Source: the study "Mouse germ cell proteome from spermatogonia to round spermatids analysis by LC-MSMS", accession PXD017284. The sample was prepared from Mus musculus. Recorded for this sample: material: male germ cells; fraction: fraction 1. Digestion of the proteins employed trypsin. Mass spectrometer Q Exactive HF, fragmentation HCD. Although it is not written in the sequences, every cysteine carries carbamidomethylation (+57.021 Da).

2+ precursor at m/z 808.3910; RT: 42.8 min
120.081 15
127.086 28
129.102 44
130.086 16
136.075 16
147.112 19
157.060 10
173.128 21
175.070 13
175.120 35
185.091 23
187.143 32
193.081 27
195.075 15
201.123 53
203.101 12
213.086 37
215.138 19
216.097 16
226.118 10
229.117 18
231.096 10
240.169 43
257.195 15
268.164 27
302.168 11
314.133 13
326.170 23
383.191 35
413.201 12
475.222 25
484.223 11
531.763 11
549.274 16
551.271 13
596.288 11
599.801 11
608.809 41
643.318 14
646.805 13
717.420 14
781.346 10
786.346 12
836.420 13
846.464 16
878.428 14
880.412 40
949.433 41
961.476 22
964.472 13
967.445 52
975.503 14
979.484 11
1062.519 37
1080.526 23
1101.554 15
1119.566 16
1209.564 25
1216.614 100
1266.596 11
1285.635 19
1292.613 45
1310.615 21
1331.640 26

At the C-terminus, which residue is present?
Serine (S)

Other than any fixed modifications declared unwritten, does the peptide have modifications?
No, none to report.

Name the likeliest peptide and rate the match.
TTEPHTNVSIETISS
Assignment confidence: secure, 99%

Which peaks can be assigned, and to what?
- 175.07: y2-H2O
- 185.09: b2-H2O
- 193.08: y2
- 203.10: b2
- 302.17: internal TIS
- 314.13: b3-H2O
- 475.22: b9-H2O(2+)
- 484.22: b9(2+)
- 531.76: b10-H2O(2+)
- 549.27: internal PHTNV
- 596.29: b11-H2O(2+)
- 646.81: b12-H2O(2+)
- 781.35: b7
- 880.41: b8
- 949.43: b9-H2O
- 967.45: b9
- 1062.52: b10-H2O
- 1080.53: b10
- 1209.56: b11
- 1292.61: b12-H2O
- 1310.62: b12

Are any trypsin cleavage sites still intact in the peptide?
Count: 0.